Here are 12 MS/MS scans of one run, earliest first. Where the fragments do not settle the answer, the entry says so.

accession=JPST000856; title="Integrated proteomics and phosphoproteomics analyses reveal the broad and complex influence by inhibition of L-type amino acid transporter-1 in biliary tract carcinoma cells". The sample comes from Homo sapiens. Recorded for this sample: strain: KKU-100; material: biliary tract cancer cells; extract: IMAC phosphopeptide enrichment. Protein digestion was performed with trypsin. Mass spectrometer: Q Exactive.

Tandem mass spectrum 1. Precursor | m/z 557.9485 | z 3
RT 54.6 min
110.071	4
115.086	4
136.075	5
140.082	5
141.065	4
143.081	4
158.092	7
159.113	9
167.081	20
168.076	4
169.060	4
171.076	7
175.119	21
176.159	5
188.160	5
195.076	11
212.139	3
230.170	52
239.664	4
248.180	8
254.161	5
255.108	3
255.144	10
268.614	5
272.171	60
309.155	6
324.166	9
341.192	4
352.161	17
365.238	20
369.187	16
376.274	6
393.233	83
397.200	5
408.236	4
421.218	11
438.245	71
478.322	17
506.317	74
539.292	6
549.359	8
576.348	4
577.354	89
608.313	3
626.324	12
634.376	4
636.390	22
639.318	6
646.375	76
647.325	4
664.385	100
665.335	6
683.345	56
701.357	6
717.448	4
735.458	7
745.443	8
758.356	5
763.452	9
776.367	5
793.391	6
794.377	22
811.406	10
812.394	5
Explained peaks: b4 (664.385), b3 (577.354), b1 (393.233), b4-H2O (646.375), b2 (506.317), y4-H3PO4 (438.245), y2 (272.171), y7-H3PO4 (683.345), tag ion (230.170), a4 (636.390), y1 (175.119), a1 (365.238), a2 (478.322), y6-H3PO4 (626.324), y2-NH3 (255.144), y8-H3PO4 (811.406), b5 (763.452), a3 (549.359), b5-H2O (745.443), y1-NH3 (158.092), a5 (735.458), y5-H3PO4 (539.292), y4 2+ (268.614), y2-H2O (254.161), immonium Y (136.075), y3-H3PO4 (341.192)
Peptide: (tmt)-YIASVQGSTPS(ph)PR
Conf.: near certain, 99%
Competing matches: none found
Modifications: a TMT 6/10/11-plex tag on the N-terminus and phosphorylation on S11; Backbone bonds with an ion: 8 of 12; Taxon: Homo sapiens

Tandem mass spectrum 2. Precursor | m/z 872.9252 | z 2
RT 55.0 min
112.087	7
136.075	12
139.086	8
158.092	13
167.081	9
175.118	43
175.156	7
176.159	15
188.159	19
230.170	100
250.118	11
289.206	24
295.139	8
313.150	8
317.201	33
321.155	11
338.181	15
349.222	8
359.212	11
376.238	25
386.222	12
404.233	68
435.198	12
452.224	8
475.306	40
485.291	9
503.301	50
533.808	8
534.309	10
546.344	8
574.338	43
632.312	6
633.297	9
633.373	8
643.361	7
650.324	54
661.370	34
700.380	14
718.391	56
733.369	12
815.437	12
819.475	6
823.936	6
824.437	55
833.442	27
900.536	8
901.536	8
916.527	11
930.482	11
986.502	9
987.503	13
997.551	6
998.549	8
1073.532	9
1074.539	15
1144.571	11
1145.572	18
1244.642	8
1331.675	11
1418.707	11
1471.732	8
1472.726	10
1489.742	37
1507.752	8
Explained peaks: tag ion (230.170), b2 (404.233), b6 (718.391), y5 (650.324), b3 (503.301), b4 (574.338), y1 (175.118), a3 (475.306), b5 (661.370), b1 (317.201), a2 (376.238), a1 (289.206), y2 (338.181), b6-H2O (700.380), y1-NH3 (158.092), immonium Y (136.075), b7 (815.437), y3-NH3 (435.198), b2-H2O (386.222), y2-NH3 (321.155), y11-H3PO4 (1144.571), b3-H2O (485.291), y10-H3PO4 (1073.532), y5-NH3 (633.297), y9-H3PO4 (986.502), a4 (546.344), y3 (452.224), a5 (633.373), int. PTN-H2O (295.139), int. PTN (313.150), immonium R-NH3 (112.087), b5-H2O (643.361), b9-H3PO4 (997.551), y5-H2O (632.312), precursor-H3PO4 2+ (823.936)
Peptide: (tmt)-SSVASGPIS(ph)PTNYR
Conf.: near certain, 99%
Competing matches: none found
Modifications: a TMT 6/10/11-plex tag on the N-terminus and phosphorylation on S9; Backbone bonds with an ion: 11 of 13; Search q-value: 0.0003; Taxon: Homo sapiens

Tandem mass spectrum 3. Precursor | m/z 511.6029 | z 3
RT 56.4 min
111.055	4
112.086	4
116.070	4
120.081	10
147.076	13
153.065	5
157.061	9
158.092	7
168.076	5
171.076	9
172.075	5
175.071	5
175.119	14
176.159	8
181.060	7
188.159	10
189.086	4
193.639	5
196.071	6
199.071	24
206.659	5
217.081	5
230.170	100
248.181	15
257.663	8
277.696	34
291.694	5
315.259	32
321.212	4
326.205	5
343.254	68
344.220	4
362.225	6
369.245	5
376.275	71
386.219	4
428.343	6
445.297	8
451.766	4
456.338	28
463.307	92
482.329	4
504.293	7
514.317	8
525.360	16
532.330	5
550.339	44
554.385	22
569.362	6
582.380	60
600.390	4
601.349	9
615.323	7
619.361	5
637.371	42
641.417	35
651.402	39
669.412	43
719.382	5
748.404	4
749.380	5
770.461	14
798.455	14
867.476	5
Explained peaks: tag ion (230.170), y2 (463.307), y1 (376.275), b1 (343.254), b4-H3PO4 (582.380), y3 (550.339), b5-H3PO4 (669.412), y4 (637.371), a1 (315.259), b2 (456.338), int. SE-H2O (199.071), b3-H3PO4 (525.360), b6-H3PO4 (798.455), int. SS-CO (147.076), int. SS-H2O (157.061), y2-H2O (445.297), a2 (428.343), int. SE (217.081), int. SS (175.071), b5-H2O (749.380), y4-H2O (619.361), y3-H2O (532.330), y5-H2O (748.404), int. SE-CO (189.086)
Peptide: (tmt)-LLS(ph)GSESSSK(tmt)
Conf.: very likely, 95%
Competing matches: none found
Modifications: a TMT 6/10/11-plex tag on the N-terminus, phosphorylation on S3 and a TMT 6/10/11-plex tag on K10; Backbone bonds with an ion: 6 of 9; Taxon: Homo sapiens

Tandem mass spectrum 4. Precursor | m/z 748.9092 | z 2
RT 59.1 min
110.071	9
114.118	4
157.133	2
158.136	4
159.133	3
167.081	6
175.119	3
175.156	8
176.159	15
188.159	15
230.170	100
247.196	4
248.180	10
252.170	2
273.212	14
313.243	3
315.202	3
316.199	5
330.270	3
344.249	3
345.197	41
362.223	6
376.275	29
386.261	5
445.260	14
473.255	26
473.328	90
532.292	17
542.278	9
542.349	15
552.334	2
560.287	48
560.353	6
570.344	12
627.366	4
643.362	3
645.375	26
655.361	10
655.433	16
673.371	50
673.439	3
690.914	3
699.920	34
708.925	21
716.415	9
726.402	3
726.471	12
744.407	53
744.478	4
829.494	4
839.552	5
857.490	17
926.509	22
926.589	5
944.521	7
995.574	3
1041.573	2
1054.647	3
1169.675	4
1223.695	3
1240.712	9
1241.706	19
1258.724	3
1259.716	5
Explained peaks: tag ion (230.170), y2 (473.328), b5 (744.407), b4 (673.371), b3 (560.287), b1 (345.197), precursor-H3PO4 2+ (699.920), y1 (376.275), b2 (473.255), a4 (645.375), b7-H3PO4 (926.509), a3 (532.292), b6 (857.490), y4-H3PO4 (655.433), y3-H3PO4 (542.349), a2 (445.260), y5-H3PO4 (726.471), b4-H2O (655.361), a5 (716.415), b3-H2O (542.278), y6-H3PO4 (839.552), y7-H3PO4 (926.589), a6 (829.494), y8-H3PO4 (1054.647), b5-H2O (726.402)
Peptide: (tmt)-DQSLALS(ph)PK(tmt)
Conf.: near certain, 99%
Competing matches: none found
Modifications: a TMT 6/10/11-plex tag on the N-terminus, phosphorylation on S7 and a TMT 6/10/11-plex tag on K9; Backbone bonds with an ion: 8 of 8; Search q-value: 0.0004; Taxon: Homo sapiens

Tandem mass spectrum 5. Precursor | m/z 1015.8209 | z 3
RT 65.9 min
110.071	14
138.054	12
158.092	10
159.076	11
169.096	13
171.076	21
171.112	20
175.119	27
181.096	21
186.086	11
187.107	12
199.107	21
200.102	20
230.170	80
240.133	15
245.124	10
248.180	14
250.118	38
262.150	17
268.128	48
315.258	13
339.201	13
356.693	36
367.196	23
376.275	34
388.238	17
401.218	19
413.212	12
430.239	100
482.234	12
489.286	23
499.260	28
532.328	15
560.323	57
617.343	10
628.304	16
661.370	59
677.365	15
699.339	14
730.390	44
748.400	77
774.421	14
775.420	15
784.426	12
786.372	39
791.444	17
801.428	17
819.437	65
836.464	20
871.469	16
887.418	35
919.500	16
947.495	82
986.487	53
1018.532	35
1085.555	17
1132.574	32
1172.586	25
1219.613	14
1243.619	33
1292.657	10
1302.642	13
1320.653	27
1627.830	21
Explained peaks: y4 (430.239), b8 (947.495), tag ion (230.170), b6 (748.400), b7 (819.437), b5 (661.370), b4 (560.323), y10-H3PO4 (986.487), b6-H2O (730.390), y8-H3PO4 (786.372), b9 (1018.532), y9-H3PO4 (887.418), y13-H3PO4 (1243.619), b10 (1132.574), y5-H3PO4 (499.260), y1 (175.119), b12 (1320.653), y12-H3PO4 (1172.586), b3 (489.286), y17-H3PO4 (1627.830), int. TP-H2O (181.096), int. TP (199.107), int. AQ (200.102), int. VA (171.112), b7-H2O (801.428), y11-H3PO4 (1085.555), a7 (791.444), b2 (388.238), y2 (262.150), y6-H3PO4 (628.304), a8 (919.500), a4 (532.328), y7-H3PO4 (699.339), b11 (1219.613), int. PA (169.096), b12-H2O (1302.642), y4-NH3 (413.212), int. SV (187.107), int. SA (159.076), int. AN (186.086), a12 (1292.657), y2-NH3 (245.124), y1-NH3 (158.092)
Peptide: (tmt)-GTTATSAQANSTPTSVASVVTSAES(ph)PASR
Conf.: near certain, 99%
Competing matches: none found
Modifications: a TMT 6/10/11-plex tag on the N-terminus and phosphorylation on S25; Backbone bonds with an ion: 14 of 28; Taxon: Homo sapiens

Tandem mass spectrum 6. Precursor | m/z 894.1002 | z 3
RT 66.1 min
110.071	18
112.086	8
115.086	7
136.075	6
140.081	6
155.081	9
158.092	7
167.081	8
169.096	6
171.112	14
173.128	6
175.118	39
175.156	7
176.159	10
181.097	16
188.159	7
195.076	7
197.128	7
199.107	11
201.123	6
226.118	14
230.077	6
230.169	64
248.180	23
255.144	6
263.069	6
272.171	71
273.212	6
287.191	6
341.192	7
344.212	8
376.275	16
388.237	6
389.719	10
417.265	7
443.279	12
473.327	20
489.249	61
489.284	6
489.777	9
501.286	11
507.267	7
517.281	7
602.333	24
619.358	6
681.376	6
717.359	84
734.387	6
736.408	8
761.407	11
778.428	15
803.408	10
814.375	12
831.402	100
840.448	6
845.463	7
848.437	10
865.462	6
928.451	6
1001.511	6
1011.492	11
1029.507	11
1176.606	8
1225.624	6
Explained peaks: b6 (831.402), b5 (717.359), y2 (272.171), tag ion (230.169), b3 (489.249), y1 (175.118), b4 (602.333), int. PT-H2O (181.097), y7-H3PO4 (778.428), int. PT-CO (171.112), b6-NH3 (814.375), int. PT (199.107), b8 (1029.507), b8-H2O (1011.492), a6 (803.408), y7-H3PO4 2+ (389.719), y9-H3PO4 2+ (489.777), immonium R-NH3 (112.086), y3-H3PO4 (341.192), y1-NH3 (158.092), y8-H3PO4 (865.462), int. DN (230.077), int. TV (201.123), int. TV-CO (173.128), a8 (1001.511), y6-H3PO4 (681.376), b1 (287.191), b10-H2O (1225.624), int. M(ox)D (263.069), b7 (928.451), y2-NH3 (255.144)
Peptide: (tmt)-GSDIDNPTLTVM(ox)DISPPSRS(ph)PR
Conf.: very likely, 95%
Competing matches: none found
Modifications: a TMT 6/10/11-plex tag on the N-terminus, oxidation on M12 and phosphorylation on S20; Backbone bonds with an ion: 9 of 21; Taxon: Homo sapiens

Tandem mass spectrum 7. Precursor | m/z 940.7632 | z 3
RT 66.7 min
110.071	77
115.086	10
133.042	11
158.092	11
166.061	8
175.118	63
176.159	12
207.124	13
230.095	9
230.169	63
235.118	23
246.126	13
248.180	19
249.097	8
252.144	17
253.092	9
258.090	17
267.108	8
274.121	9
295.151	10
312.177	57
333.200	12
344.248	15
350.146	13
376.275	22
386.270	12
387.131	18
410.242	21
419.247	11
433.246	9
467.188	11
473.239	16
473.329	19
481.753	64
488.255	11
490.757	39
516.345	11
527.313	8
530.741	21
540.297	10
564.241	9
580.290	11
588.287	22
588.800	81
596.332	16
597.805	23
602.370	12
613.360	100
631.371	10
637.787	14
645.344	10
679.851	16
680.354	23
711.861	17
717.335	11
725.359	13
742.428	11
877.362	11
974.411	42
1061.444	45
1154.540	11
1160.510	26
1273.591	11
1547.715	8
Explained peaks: b4-H3PO4 (613.360), b9-H3PO4 2+ (588.800), immonium H (110.071), b7-H3PO4 2+ (481.753), tag ion (230.169), y1 (175.118), y2 (312.177), y8 (1061.444), y7 (974.411), y9 (1160.510), int. PH (235.118), y4 (588.287), b7 2+ (530.741), int. PC(cam)E (387.131), int. PC(cam) (258.090), b9 2+ (637.787), int. PHD (350.146), int. LC(cam)-CO (246.126), b11-H3PO4 2+ (725.359), int. PH-CO (207.124), b1 (386.270), y10 (1273.591), immonium C(cam) (133.042), a3 (516.345), y6 (877.362), y1-NH3 (158.092), int. HDVD (467.188), y5 (717.335), y2-NH3 (295.151), b10-H3PO4 2+ (645.344), int. HD (253.092), int. LC(cam) (274.121), int. PC(cam)-CO (230.095), int. PHDVD (564.241), int. EH-H2O (249.097), b3-NH3 (527.313), int. EH (267.108)
Peptide: (tmt)-RSAS(ph)PHDVDLC(cam)LVSPC(cam)EFEHR
Conf.: very likely, 95%
Competing matches: none found
Modifications: a TMT 6/10/11-plex tag on the N-terminus, phosphorylation on S4, carbamidomethylation on C11 and carbamidomethylation on C16; Backbone bonds with an ion: 12 of 20; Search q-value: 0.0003; Taxon: Homo sapiens

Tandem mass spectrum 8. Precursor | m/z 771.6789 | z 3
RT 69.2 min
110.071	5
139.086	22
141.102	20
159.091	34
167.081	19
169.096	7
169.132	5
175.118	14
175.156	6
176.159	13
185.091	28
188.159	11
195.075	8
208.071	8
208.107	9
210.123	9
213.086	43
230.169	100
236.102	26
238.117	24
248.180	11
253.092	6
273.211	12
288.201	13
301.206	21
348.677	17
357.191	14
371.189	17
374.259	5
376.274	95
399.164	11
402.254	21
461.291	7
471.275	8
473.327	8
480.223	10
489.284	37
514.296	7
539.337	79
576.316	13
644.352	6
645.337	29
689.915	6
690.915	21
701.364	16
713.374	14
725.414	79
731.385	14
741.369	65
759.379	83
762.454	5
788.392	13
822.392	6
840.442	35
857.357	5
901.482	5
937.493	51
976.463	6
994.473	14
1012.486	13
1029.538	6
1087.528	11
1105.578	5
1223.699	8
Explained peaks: tag ion (230.169), y1 (376.274), b6-H3PO4 (759.379), y2 (539.337), y3 (725.414), y5 (937.493), int. PD (213.086), b3 (489.284), y4 (840.442), immonium W (159.091), b5-H3PO4 (645.337), int. PS (185.091), b2 (402.254), b1 (301.206), int. PA-CO (141.102), int. PS-H2O (167.081), b4 (576.316), a1 (273.211), int. PDW (399.164), b3-H2O (471.275), int. PA (169.096), a3 (461.291), y7 (1105.578), a2 (374.259), b6 (857.357)
Peptide: (tmt)-ATSSS(ph)NPSS(ph)PAPDWYK(tmt)
Conf.: likely, 80%
Competing matches: (tmt)-ATSSS(ph)NPS(ph)SPAPDWYK(tmt) (long shot, 15%)
Taxon: Homo sapiens

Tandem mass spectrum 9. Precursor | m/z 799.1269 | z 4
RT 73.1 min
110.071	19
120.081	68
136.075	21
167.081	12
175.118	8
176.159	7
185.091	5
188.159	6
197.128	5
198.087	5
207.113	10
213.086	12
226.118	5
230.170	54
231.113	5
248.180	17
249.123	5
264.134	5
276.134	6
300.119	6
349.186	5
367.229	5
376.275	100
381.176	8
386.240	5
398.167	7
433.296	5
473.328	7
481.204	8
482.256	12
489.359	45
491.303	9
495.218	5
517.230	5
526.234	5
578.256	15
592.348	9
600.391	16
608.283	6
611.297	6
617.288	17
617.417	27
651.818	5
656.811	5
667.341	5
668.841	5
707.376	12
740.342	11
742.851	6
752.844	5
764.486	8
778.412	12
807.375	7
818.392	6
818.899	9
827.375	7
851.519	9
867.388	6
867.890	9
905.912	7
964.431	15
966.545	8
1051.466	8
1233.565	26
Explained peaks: y1 (376.275), immonium F (120.081), tag ion (230.170), y2 (489.359), y3 (617.417), b9-H3PO4 (1233.565), immonium H (110.071), b9-H3PO4 2+ (617.288), y3-NH3 (600.391), b6 (964.431), b2 (482.256), b4 (740.342), y5 (851.519), int. PPGE (381.176), y6 (966.545), y4 (764.486), b7 (1051.466), int. PGEN (398.167), b5 (827.375), b13-H3PO4 2+ (807.375), int. FQ (276.134), b12-H3PO4 2+ (742.851), b3 (611.297), int. PPGEN (495.218), b1 (367.229), b7-H2O 2+ (517.230), b7 2+ (526.234)
Peptide: (tmt)-HDEESHSLS(ph)PPGENTVMADSFQIK(tmt)
Conf.: very likely, 95%
Competing matches: none found
Modifications: a TMT 6/10/11-plex tag on the N-terminus, phosphorylation on S9 and a TMT 6/10/11-plex tag on K24; Backbone bonds with an ion: 13 of 23; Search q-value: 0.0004; Taxon: Homo sapiens

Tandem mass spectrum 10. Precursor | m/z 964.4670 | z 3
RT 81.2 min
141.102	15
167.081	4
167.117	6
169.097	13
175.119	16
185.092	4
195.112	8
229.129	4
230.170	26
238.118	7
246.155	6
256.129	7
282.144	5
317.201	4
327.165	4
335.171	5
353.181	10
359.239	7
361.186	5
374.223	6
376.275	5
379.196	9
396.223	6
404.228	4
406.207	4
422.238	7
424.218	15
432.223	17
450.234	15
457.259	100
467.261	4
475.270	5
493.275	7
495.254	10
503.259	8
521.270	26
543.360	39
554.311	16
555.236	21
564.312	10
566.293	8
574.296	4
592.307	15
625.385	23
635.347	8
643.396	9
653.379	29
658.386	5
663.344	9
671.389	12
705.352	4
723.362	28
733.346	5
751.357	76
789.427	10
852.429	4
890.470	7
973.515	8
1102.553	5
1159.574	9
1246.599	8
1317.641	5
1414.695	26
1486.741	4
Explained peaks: b3-H3PO4 (457.259), b5 (751.357), y5 (543.360), b5-H3PO4 (653.379), a5 (723.362), int. PPPSAA (521.270), y14-CH4SO (1414.695), tag ion (230.170), b3 (555.236), b4-H3PO4 (554.311), y1 (175.119), int. PPSAA (424.218), int. AP-CO (141.102), int. PPPSA (450.234), int. AP (169.097), int. PPSA (353.181), int. PPSAAA (495.254), y7 (789.427), y11-CH4SO (1159.574), int. PPPS (379.196), int. PP (195.112), y12-CH4SO (1246.599), y9-CH4SO (973.515), int. PSA (256.129), y8 (890.470), int. PSA-H2O (238.118), y3 (359.239), y2 (246.155), b2 (374.223), int. PP-CO (167.117), y13-CH4SO (1317.641), b5-H2O (733.346), y6 (658.386), int. PPS (282.144), y10-CH4SO (1102.553), int. PSAA (327.165), int. PS (185.092), int. PS-H2O (167.081), y2-NH3 (229.129), b1 (317.201)
Peptide: (tmt)-SGT(ph)PVPPPSAAAAPASGEM(ox)TMDALLAR
Conf.: very likely, 90%
Competing matches: none found
Modifications: a TMT 6/10/11-plex tag on the N-terminus, phosphorylation on T3 and oxidation on M19; Backbone bonds with an ion: 11 of 26; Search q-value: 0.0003; Taxon: Homo sapiens

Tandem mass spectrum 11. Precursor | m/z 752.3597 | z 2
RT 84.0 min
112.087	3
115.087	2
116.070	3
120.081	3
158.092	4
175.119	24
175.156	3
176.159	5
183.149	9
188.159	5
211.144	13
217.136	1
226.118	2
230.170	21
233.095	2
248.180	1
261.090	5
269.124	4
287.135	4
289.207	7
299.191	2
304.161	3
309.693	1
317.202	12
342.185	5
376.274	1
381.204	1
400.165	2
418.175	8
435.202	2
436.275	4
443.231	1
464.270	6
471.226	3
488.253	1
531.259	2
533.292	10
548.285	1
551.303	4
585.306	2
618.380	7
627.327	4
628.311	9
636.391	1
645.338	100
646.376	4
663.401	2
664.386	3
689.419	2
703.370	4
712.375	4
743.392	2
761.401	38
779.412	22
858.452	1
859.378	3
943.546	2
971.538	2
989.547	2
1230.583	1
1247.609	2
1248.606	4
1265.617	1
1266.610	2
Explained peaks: y5 (645.338), b5-H3PO4 (761.401), y1 (175.119), tag ion (230.170), int. PL (211.144), b1 (317.202), b3-H3PO4 (533.292), int. PL-CO (183.149), y5-NH3 (628.311), y3-NH3 (418.175), a1 (289.207), b2 (464.270), int. ME (261.090), int. PLM (342.185), precursor-H3PO4 2+ (703.370), a2 (436.275), b4-H3PO4 (646.376), y2-NH3 (287.135), y1-NH3 (158.092), y5-H2O (627.327), int. PLME (471.226), b5 (859.378), immonium F (120.081), y2 (304.161), immonium R-NH3 (112.087), b7-H3PO4 (971.538), y3 (435.202), int. ME-CO (233.095), y4-NH3 (531.259), b6-H3PO4 (858.452), y4 (548.285)
Peptide: (tmt)-SFS(ph)LDPLMER
Conf.: near certain, 99%
Competing matches: none found
Modifications: a TMT 6/10/11-plex tag on the N-terminus and phosphorylation on S3; Backbone bonds with an ion: 7 of 9; Taxon: Homo sapiens

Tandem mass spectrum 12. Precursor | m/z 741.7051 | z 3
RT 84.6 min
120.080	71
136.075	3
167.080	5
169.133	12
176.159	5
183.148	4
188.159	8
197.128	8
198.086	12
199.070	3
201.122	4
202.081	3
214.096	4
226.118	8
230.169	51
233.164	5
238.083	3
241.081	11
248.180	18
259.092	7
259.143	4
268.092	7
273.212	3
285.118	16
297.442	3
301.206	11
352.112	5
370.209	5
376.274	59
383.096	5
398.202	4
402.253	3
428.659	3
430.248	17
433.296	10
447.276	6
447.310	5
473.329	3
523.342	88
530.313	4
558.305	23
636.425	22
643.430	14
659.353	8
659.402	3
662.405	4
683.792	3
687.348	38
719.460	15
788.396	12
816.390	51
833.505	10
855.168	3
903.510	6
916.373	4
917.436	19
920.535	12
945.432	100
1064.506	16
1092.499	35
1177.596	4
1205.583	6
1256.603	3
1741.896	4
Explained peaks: b6 (945.432), y2 (523.342), immonium F (120.080), y1 (376.274), b5 (816.390), tag ion (230.169), b4 (687.348), b7 (1092.499), b3 (558.305), y3 (636.425), a6 (917.436), b2 (430.248), a7 (1064.506), y4-H3PO4 (719.460), a5 (788.396), y6-H3PO4 (920.535), b1 (301.206), int. EE-H2O (241.081), y5-H3PO4 (833.505), a4 (659.353), int. EE (259.092), b8 (1205.583), int. SNT(ph) (383.096), int. IS (201.122), a3 (530.313), a8 (1177.596), a2 (402.253), a1 (273.212), int. SN (202.081)
Peptide: (tmt)-AEQEEEFISNT(ph)LFK(tmt)
Conf.: very likely, 95%
Competing matches: none found
Modifications: a TMT 6/10/11-plex tag on the N-terminus, phosphorylation on T11 and a TMT 6/10/11-plex tag on K14; Backbone bonds with an ion: 11 of 13; Taxon: Homo sapiens